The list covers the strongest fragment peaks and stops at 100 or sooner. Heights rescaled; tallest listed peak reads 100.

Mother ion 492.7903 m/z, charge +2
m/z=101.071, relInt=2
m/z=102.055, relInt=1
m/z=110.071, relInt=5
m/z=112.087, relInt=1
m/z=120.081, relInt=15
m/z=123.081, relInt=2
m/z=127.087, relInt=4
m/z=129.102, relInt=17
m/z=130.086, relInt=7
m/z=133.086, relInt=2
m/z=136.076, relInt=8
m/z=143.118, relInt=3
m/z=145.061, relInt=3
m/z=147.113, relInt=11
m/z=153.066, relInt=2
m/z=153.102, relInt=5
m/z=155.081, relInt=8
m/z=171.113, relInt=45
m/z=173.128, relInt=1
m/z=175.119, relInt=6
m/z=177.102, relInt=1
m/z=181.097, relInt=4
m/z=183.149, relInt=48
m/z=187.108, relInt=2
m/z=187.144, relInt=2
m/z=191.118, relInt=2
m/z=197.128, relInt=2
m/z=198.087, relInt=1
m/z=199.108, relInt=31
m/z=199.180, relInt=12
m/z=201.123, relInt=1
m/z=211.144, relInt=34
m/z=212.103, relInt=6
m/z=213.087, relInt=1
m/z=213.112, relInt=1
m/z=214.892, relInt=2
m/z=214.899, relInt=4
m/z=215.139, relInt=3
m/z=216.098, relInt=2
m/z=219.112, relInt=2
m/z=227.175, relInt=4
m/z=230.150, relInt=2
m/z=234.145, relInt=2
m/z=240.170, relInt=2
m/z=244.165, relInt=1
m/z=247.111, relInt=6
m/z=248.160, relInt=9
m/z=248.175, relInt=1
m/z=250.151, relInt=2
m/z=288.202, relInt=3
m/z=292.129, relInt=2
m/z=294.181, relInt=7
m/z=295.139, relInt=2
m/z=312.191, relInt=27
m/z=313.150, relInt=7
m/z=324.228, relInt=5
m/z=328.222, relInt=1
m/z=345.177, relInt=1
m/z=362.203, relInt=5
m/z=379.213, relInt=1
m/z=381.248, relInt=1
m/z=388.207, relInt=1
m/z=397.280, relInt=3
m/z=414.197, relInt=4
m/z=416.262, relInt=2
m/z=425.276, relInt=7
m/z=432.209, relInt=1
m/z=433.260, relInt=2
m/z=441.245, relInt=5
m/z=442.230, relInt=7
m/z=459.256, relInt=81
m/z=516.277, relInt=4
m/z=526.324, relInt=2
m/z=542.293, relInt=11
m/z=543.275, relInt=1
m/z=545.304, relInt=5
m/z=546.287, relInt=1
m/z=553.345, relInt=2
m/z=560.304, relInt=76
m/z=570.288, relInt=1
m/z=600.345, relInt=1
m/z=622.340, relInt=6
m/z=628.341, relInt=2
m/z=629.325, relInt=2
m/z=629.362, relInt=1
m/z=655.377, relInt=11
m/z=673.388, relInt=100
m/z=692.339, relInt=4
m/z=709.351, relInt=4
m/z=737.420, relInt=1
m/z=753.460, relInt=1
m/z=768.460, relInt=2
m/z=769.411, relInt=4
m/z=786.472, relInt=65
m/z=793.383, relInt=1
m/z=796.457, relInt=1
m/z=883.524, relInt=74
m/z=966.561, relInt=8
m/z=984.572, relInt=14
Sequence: TPIITPNTK (0.99)
Modifications: none | Chemical formula: C44H77N11O14 | Calculated monoisotopic mass: 983.5651 Da | Precursor error: +0.9 ppm | Share of listed intensity explained: 83% | Bonds covered: 8 of 8 | From protein: Anillin (ANLN, Q9NQW6) | Observed mass: 983.566 Da | Order not shown by the fragments: none
What each peak is:
y1	147.113
y2	248.160
y3	362.203
y4	459.256
y5	560.304
y6	673.388
y7	786.472
y8	883.524
b2	199.108
b3	312.191
b4	425.276
b5	526.324
b7	737.420
y1-H2O	129.102
y1-NH3	130.086
y2-H2O	230.150
y3-NH3	345.177
y4-H2O	441.245
y4-NH3	442.230
y5-H2O	542.293
y5-NH3	543.275
y6-H2O	655.377
y7-H2O	768.460
y8-H2O 2+	433.260
b2-H2O	181.097
b3-H2O	294.181
a2	171.113
a4	397.280
precursor	984.572
internal PI-CO	183.149
internal IT-CO	187.144
internal IT-H2O	197.128
internal NT-H2O	198.087
internal II-CO	199.180
internal PI	211.144
internal PN	212.103
internal IT	215.139
internal NT	216.098
internal II	227.175
internal TPN-H2O	295.139
internal TPN	313.150
internal PII	324.228
internal IIT	328.222
internal TPNT	414.197

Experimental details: Taxonomy: Homo sapiens. Experimental condition: strain: U2OS; material: cell lysate pull-down (bound fraction); extract: nanotrap immunoprecipitation. Digested with trypsin. Acquisition instrument: Q Exactive HF. The software merged each recognised isotope cluster into one peak at charge 1.